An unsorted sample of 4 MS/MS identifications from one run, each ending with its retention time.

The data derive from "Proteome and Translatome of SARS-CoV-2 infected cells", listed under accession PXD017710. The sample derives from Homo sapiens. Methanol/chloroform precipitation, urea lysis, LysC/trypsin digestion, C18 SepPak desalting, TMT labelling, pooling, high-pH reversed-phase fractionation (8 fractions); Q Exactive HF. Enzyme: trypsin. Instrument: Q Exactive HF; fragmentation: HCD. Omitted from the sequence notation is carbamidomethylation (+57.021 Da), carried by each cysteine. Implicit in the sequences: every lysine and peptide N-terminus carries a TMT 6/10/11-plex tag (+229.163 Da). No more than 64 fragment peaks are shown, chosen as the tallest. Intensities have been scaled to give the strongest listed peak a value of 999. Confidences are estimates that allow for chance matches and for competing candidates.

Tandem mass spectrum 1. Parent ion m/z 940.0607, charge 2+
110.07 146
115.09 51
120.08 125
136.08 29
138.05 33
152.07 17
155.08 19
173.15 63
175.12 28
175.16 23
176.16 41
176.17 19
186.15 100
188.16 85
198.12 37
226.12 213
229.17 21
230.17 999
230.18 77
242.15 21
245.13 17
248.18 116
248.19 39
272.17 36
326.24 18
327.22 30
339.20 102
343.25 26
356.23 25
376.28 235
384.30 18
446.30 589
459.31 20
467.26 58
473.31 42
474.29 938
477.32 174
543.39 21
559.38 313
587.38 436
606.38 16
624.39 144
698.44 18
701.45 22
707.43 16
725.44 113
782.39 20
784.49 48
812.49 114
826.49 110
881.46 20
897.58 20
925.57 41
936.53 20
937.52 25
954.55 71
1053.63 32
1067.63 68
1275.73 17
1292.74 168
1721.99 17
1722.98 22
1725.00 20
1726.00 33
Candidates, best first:
* PFLPQLQTTFTK (almost certain, 99%)
Ion assignments:
mz,ion
376.28,y1
477.32,y2
624.39,y3
725.44,y4
826.49,y5
954.55,y6
1067.63,y7
1292.74,y9
327.22,b1
474.29,b2
587.38,b3
812.49,b5
925.57,b6
1053.63,b7
459.31,y2-H2O
606.38,y3-H2O
707.43,y4-H2O
936.53,y6-H2O
937.52,y6-NH3
446.30,a2
559.38,a3
784.49,a5
897.58,a6
198.12,PQ-CO internal
226.12,PQ internal
242.15,QL internal
339.20,LPQ internal
467.26,PQLQ internal
120.08,imm F
230.17,intact tag
Recorded at 121.7 min

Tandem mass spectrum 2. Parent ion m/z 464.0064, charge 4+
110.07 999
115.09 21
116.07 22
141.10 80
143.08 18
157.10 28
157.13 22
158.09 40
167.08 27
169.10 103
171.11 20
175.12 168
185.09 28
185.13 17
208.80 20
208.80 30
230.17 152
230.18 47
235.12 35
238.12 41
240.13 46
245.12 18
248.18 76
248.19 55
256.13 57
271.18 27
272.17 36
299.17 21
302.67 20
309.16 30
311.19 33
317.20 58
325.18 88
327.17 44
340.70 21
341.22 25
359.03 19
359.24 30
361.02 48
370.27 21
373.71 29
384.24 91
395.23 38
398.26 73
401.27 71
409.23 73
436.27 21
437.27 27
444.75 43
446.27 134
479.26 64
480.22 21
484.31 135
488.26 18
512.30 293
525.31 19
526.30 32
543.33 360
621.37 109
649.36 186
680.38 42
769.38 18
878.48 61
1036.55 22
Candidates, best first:
* PGQHPAASPTHPSAIR (almost certain, 99%)
Ion assignments:
mz,ion
175.12,y1
359.24,y3
446.27,y4
543.33,y5
272.17,y5++
680.38,y6
340.70,y6++
878.48,y8
1036.55,y10
384.24,b2
512.30,b3
649.36,b4
325.18,b4++
373.71,b5++
409.23,b6++
444.75,b7++
488.26,b8++
158.09,y1-NH3
271.18,y2-NH3
525.31,y5-H2O
526.30,y5-NH3
479.26,b8-H2O++
484.31,a3
621.37,a4
115.09,AA-CO internal
141.10,PA-CO internal
143.08,AA internal
157.10,SP-CO internal
157.13,AI-CO internal
167.08,SP-H2O internal
169.10,PA internal
185.09,SP internal
185.13,AI internal
235.12,HP internal
238.12,ASP-H2O internal
240.13,PAA internal
256.13,ASP internal
327.17,PAAS internal
110.07,imm H
230.17,intact tag
Recorded at 12.1 min

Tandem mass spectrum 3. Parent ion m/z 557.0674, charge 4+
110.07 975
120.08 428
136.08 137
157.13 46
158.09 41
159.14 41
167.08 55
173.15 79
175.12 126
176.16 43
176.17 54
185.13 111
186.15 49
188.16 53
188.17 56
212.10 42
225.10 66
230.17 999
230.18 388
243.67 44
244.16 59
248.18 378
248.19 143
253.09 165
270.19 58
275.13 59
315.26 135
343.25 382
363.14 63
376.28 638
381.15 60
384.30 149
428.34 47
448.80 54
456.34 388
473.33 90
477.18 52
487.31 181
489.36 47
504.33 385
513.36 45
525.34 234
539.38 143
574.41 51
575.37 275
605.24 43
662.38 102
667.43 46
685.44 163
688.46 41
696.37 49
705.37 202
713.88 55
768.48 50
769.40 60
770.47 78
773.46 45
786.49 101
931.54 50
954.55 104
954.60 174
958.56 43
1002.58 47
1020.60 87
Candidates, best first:
* LITQTFSHHN[Deamidated]QLAQK (almost certain, 98%)
Ion assignments:
mz,ion
376.28,y1
504.33,y2
575.37,y3
688.46,y4
931.54,y6
343.25,b1
456.34,b2
685.44,b4
786.49,b5
1020.60,b7
705.37,b10++
769.40,b11++
487.31,y2-NH3
244.16,y2-NH3++
539.38,b3-H2O
667.43,b4-H2O
768.48,b5-H2O
1002.58,b7-H2O
696.37,b10-H2O++
315.26,a1
428.34,a2
157.13,LA-CO internal
185.13,LA internal
225.10,SH internal
253.09,HN[Deamidated] internal
275.13,HH internal
381.15,HN[Deamidated]Q internal
477.18,SHHN[Deamidated] internal
110.07,imm H
120.08,imm F
230.17,intact tag
Recorded at 57.9 min

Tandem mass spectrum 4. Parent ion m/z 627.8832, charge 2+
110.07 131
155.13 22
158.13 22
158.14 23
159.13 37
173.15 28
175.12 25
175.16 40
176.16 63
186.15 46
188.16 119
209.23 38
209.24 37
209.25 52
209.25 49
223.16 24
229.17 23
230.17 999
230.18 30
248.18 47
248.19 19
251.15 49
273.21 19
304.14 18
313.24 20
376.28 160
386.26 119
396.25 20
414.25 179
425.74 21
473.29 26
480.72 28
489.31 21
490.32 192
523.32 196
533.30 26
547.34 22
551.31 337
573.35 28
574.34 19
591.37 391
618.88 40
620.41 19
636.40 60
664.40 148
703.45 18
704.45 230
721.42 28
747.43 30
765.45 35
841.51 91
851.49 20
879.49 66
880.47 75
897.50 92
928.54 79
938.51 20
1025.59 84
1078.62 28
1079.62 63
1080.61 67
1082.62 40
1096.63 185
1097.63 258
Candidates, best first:
* PSHLTNK (almost certain, 99%)
Ion assignments:
mz,ion
376.28,y1
490.32,y2
591.37,y3
704.45,y4
841.51,y5
928.54,y6
414.25,b2
551.31,b3
664.40,b4
765.45,b5
879.49,b6
473.29,y2-NH3
573.35,y3-H2O
574.34,y3-NH3
396.25,b2-H2O
533.30,b3-H2O
747.43,b5-H2O
386.26,a2
523.32,a3
636.40,a4
851.49,a6
618.88,parent-H2O++
223.16,HL-CO internal
251.15,HL internal
110.07,imm H
230.17,intact tag
Recorded at 17.4 min